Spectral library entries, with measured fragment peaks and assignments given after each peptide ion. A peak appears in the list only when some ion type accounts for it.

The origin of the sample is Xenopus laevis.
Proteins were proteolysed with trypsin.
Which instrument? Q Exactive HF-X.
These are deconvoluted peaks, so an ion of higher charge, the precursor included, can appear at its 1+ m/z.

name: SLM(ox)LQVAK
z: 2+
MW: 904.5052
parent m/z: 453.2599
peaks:
173.13   999 (a(2))
641.40   351 (y(6)-CH4SO)
705.40   343 (y(6))
129.10   276 (y(1)-H2O)
558.36   216 (y(5))
147.11   209 (y(1))
201.12   179 (b(2))
143.12   157 (internal VA-CO)
130.09   122 (y(1)-NH3)
218.15   112 (y(2))
389.19   103 (internal M(ox)LQ)
317.22   84 (y(3))
242.15   68 (internal LQ)
261.13   66 (internal LM(ox))
171.11   58 (internal VA)
445.28   55 (y(4))
348.16   50 (b(3))
488.25   47 (internal M(ox)LQV)
624.37   47 (b(6)-CH4SO)
428.25   41 (y(4)-NH3)
200.14   34 (y(2)-H2O)
101.07   34 (imm. Q)
233.13   29 (internal LM(ox)-CO)
341.22   26 (internal LQV)
183.11   21 (b(2)-H2O)
525.30   19 (b(5)-CH4SO)
228.13   16 (internal QV)
284.16   14 (b(3)-CH4SO)
101.11   13 (imm. K)
Match confidence: 0.99

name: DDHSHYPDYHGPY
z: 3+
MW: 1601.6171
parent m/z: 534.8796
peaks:
136.08   999 (imm. Y)
110.07   522 (imm. H)
848.36   429 (y(7))
564.22   406 (a(5))
592.21   378 (b(5))
279.13   259 (y(2))
574.20   204 (b(5)-H2O)
570.23   185 (internal PDYHG)
455.15   159 (b(4))
727.28   147 (a(6))
513.21   132 (internal HYPD)
755.27   131 (b(6))
155.08   116 (internal GP)
301.13   105 (internal HY)
336.16   98 (y(3))
967.36   93 (b(8))
485.22   92 (internal SHYP)
751.30   88 (y(6))
473.22   88 (y(4))
437.14   85 (b(4)-H2O)
368.12   85 (b(3))
127.09   84 (internal GP-CO)
225.10   82 (internal HS)
636.28   76 (y(5))
1102.43   50 (a(9))
416.16   49 (internal DYH)
213.09   48 (internal PD)
273.13   43 (internal HY-CO)
376.15   42 (internal YPD)
1130.42   42 (b(9))
350.11   41 (b(3)-H2O)
358.15   35 (internal YHG)
195.09   35 (internal HG)
1324.50   32 (b(11))
253.09   26 (internal DH)
388.16   24 (internal SHY)
733.29   21 (y(6)-H2O)
525.22   20 (internal HSHY)
182.08   19 (y(1))
203.07   18 (a(2))
830.35   17 (y(7)-H2O)
362.16   16 (internal HSH)
477.18   16 (internal DHSH)
618.26   16 (y(10)^2)
473.18   15 (internal DYHG)
231.06   13 (b(2))
1011.43   13 (y(8))
207.09   11 (internal HS-H2O)
Match confidence: 0.99

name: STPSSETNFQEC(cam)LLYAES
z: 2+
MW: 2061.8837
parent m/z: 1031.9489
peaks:
136.08   999 (imm. Y)
217.08   638 (y(2)-H2O)
1368.53   190 (b(12))
235.09   190 (y(2))
364.15   172 (internal YAE)
288.12   161 (y(3)-H2O)
1481.62   155 (b(13))
106.05   135 (y(1))
401.17   128 (internal PSSE)
469.19   115 (y(4))
189.09   109 (b(2))
387.20   100 (internal C(cam)LL)
348.19   91 (internal LYA)
306.13   82 (y(3))
133.04   75 (imm. C(cam))
1208.51   70 (b(11))
451.18   68 (y(4)-H2O)
161.09   66 (a(2))
951.40   50 (b(9))
616.26   49 (internal PSSETN)
589.24   45 (b(6))
Match confidence: 0.99

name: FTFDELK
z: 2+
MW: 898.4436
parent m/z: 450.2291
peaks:
120.08   999 (imm. F)
129.10   312 (y(1)-H2O)
651.33   269 (y(5))
221.13   267 (a(2))
260.20   255 (y(2))
752.38   204 (y(6))
147.11   163 (y(1))
392.15   109 (internal FDE)
249.12   70 (b(2))
504.27   68 (y(4))
130.09   65 (y(1)-NH3)
371.23   58 (y(3)-H2O)
389.24   36 (y(3))
231.11   29 (b(2)-H2O)
493.19   25 (internal TFDE)
364.15   22 (internal TFD)
374.13   20 (internal FDE-H2O)
102.06   14 (imm. E)
242.19   11 (y(2)-H2O)
505.23   10 (internal FDEL)
Match confidence: 0.99

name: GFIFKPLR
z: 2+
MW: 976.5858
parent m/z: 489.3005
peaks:
660.42   999 (y(5))
773.50   425 (y(6))
385.25   423 (y(3))
513.35   353 (y(4))
177.10   349 (a(2))
120.08   235 (imm. F)
205.10   221 (b(2))
977.59   160 (parent)
175.12   131 (y(1))
318.18   107 (b(3))
233.16   87 (internal FI-CO)
368.23   77 (y(3)-NH3)
276.17   74 (internal FK)
920.57   34 (y(7))
643.39   27 (y(5)-NH3)
187.09   22 (b(2)-H2O)
261.16   22 (internal FI)
496.32   19 (y(4)-NH3)
211.14   18 (internal PL)
257.18   18 (y(4)^2)
756.47   16 (y(6)-NH3)
271.17   13 (y(2)-NH3)
367.24   13 (y(3)-H2O)
288.20   13 (y(2))
183.15   12 (internal PL-CO)
Match confidence: 0.99